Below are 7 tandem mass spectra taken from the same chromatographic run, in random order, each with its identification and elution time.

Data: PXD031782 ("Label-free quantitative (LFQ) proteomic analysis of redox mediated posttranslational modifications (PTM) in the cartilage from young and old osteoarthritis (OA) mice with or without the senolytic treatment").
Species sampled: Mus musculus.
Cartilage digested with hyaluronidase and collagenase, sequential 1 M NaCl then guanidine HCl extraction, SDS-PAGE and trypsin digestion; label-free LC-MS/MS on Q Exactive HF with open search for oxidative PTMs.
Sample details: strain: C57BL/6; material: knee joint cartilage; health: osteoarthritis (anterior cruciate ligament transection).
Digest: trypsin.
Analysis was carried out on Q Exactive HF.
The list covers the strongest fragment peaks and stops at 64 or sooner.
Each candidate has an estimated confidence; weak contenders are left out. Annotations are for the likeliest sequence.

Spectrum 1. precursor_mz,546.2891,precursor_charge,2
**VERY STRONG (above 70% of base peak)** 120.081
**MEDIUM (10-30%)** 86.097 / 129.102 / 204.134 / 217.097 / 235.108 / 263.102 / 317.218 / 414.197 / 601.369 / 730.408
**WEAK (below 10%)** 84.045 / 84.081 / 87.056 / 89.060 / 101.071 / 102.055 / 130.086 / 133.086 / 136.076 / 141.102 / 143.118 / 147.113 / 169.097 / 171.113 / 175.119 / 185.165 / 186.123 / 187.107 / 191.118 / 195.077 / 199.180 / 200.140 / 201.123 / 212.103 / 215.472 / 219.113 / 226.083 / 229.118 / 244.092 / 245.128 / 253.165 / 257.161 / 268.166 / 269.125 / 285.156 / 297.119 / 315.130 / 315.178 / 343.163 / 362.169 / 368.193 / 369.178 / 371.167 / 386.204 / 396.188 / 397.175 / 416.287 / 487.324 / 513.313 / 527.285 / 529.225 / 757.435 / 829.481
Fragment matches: 84.045 Imm-E-H2O, 84.081 Imm-K-NH3, 86.097 Imm-L/I, 87.056 Imm-N, 102.055 Imm-E, 120.081 Imm-F, 129.102 y1-H2O, 130.086 y1-NH3, 143.118 int. AV-CO, 147.113 y1, 171.113 int. AV, 186.123 y2-H2O, 187.107 y2-NH3, 201.123 int. VE-CO, 204.134 y2, 226.083 int. EN-H2O, 229.118 int. VE, 235.108 a2, 244.092 int. EN, 263.102 b2, 285.156 int. NAV, 297.119 int. ENA-H2O, 315.130 int. ENA, 317.218 y3, 343.163 int. VEN, 362.169 b3, 414.197 int. VENA, 416.287 y4, 487.324 y5, 601.369 y6, 730.408 y7, 829.481 y8
Best match: FDVENAVLGK
Estimated probability: 99%
tR = 37.9 min

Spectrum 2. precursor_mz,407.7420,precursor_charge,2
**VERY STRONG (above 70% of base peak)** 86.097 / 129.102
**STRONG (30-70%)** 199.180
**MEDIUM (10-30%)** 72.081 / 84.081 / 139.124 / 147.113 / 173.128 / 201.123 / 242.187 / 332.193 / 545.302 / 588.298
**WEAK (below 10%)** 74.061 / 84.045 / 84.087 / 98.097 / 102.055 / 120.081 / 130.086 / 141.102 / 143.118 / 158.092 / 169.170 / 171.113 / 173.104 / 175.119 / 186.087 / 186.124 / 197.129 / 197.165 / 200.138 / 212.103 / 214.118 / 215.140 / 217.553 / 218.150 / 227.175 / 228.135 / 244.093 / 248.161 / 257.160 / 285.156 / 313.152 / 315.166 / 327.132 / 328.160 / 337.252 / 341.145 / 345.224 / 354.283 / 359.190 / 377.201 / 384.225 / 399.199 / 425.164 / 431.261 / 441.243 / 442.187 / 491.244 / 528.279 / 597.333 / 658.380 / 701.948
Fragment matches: 72.081 Imm-V, 84.081 Imm-K-NH3, 86.097 Imm-L/I, 129.102 a1, 130.086 y1-NH3, 147.113 y1, 158.092 int. NA-CO, 186.087 int. NA, 186.124 int. NV-CO, 200.138 y2-H2O, 201.123 y2-NH3, 214.118 int. NV, 218.150 y2, 228.135 int. IN, 242.187 a2, 285.156 int. VNA, 315.166 y3-NH3, 328.160 int. NVN, 332.193 y3, 384.225 b3, 399.199 int. NVNA, 431.261 y4, 441.243 int. INVN, 528.279 y5-NH3, 545.302 y5, 597.333 b5, 658.380 y6
Best match: (cam)-VINVNAK
Estimated probability: 90%
tR = 13.0 min

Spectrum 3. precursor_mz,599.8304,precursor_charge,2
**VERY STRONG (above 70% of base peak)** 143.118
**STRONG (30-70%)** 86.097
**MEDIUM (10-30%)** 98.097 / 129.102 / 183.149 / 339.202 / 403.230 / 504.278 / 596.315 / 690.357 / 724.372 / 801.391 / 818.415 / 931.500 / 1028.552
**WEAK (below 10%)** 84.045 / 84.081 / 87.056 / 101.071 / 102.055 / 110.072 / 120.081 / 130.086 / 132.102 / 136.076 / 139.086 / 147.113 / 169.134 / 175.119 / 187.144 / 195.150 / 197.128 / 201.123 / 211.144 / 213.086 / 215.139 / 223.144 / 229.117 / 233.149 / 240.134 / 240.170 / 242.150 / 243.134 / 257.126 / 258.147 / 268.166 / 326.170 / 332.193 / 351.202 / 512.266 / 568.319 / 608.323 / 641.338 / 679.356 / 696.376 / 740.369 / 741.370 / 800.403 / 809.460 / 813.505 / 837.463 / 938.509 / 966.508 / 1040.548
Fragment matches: 84.045 Imm-Q-NH3, 84.081 Imm-K-NH3, 86.097 Imm-L/I, 101.071 Imm-Q, 129.102 y1-H2O, 130.086 y1-NH3, 143.118 a1, 147.113 y1, 183.149 int. PL-CO, 211.144 int. PL, 240.170 a2, 242.150 int. LQ, 257.126 int. AGQ, 258.147 y2-NH3, 268.166 b2, 332.193 y3, 339.202 int. PLQ, 403.230 y4, 504.278 y5, 690.357 y6, 800.403 y7-H2O, 801.391 y7-NH3, 818.415 y7, 931.500 y8, 1028.552 y9
Best match: (cam)-LPLQWTAGQK
Estimated probability: 90%
tR = 33.0 min

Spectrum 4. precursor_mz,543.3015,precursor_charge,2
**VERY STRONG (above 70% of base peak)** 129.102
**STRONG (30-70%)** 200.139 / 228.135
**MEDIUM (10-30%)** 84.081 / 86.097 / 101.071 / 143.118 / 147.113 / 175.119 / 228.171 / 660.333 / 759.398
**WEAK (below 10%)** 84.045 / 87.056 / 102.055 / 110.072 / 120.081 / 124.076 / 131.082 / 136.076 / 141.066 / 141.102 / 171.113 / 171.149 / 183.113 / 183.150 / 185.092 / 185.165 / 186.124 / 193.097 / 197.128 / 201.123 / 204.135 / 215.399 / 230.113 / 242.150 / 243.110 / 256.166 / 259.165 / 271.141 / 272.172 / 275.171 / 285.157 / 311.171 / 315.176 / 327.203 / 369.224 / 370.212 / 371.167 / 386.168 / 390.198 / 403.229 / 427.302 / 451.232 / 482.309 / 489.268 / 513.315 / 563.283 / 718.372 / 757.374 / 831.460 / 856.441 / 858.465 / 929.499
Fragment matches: 84.081 Imm-K-NH3, 87.056 Imm-N, 129.102 a1, 143.118 int. AV-CO, 147.113 y1, 171.113 int. AV, 186.124 y2-H2O, 200.139 a2, 204.135 y2, 228.135 b2, 256.166 int. VVG, 271.141 int. VGN, 275.171 y3, 327.203 b3, 386.168 int. GNVD, 390.198 y4, 489.268 y5, 660.333 y7, 759.398 y8, 858.465 y9, 929.499 y10
Best match: (cam)-VAVVGNVDAGK
Estimated probability: 85%
tR = 19.3 min

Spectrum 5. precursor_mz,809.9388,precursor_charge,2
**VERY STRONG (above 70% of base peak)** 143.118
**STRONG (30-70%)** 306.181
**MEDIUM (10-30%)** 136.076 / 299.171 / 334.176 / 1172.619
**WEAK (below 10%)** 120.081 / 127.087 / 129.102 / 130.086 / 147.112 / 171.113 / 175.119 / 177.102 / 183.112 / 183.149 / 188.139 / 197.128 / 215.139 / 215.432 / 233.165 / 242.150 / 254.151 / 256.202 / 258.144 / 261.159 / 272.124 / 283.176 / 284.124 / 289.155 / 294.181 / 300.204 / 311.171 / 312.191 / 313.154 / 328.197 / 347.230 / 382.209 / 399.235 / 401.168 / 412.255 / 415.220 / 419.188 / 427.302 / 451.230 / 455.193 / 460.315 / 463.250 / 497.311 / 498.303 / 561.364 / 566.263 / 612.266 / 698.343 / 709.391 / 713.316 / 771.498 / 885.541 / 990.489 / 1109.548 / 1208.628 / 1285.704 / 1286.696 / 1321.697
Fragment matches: 129.102 y1-H2O, 130.086 y1-NH3, 136.076 Imm-Y, 143.118 a1, 147.112 y1, 171.113 b1, 197.128 int. LT-H2O, 215.139 int. LT, 294.181 int. PLT-H2O, 306.181 a2, 312.191 int. PLT, 334.176 b2, 347.230 y3, 401.168 int. IGDD, 460.315 y4, 561.364 y5, 771.498 y7, 885.541 y8, 1172.619 y11, 1285.704 y12
Best match: (cam)-IYIGDDNPLTLTVK
Estimated probability: 90%
tR = 48.8 min

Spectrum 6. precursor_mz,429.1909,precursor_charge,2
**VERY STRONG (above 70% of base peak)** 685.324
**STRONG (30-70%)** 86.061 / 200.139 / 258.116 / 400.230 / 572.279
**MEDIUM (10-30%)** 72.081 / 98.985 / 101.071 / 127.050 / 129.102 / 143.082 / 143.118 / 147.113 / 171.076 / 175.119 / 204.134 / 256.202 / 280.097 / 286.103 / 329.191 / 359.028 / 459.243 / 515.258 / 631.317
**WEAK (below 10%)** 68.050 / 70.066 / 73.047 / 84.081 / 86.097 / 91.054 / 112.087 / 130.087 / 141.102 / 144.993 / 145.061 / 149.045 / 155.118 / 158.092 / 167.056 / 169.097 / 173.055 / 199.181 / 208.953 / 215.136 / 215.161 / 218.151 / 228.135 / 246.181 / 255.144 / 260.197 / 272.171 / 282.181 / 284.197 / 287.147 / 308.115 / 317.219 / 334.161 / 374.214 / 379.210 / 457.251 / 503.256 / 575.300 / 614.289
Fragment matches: 70.066 Imm-P, 112.087 Imm-R-NH3, 145.061 a2, 158.092 y1-NH3, 173.055 b2, 175.119 y1, 255.144 y2-NH3, 272.171 y2, 286.103 b3, 329.191 y3, 334.161 y7-H2O^2+, 400.230 y4, 515.258 y5, 572.279 y6, 685.324 y7
Best match: GDP(ox)GDAGPR
Estimated probability: 90%
tR = 3.9 min

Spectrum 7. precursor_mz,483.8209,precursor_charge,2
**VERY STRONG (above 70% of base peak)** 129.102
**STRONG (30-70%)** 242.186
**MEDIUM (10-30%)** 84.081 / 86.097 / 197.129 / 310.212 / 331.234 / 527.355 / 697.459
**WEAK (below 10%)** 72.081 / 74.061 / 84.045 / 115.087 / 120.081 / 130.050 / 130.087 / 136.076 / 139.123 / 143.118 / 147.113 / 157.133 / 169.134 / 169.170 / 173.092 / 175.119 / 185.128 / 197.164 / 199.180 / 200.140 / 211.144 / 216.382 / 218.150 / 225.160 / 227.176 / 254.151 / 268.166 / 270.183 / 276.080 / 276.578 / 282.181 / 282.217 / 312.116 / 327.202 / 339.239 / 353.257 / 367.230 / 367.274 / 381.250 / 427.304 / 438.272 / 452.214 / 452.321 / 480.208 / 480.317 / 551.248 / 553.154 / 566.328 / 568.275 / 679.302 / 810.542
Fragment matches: 72.081 Imm-V, 84.081 Imm-K-NH3, 86.097 Imm-L/I, 129.102 a1, 130.087 y1-NH3, 147.113 y1, 157.133 int. IA-CO, 169.134 int. PV-CO, 185.128 int. IA, 197.129 int. PV, 200.140 y2-H2O, 211.144 int. IP, 218.150 y2, 242.186 a2, 268.166 int. GIP, 270.183 b2, 310.212 int. IPV, 327.202 b3, 331.234 y3, 381.250 int. LGIP, 527.355 y5, 697.459 y7, 810.542 y8
Best match: (cam)-VLGIPVIAK
Estimated probability: 90%
tR = 40.0 min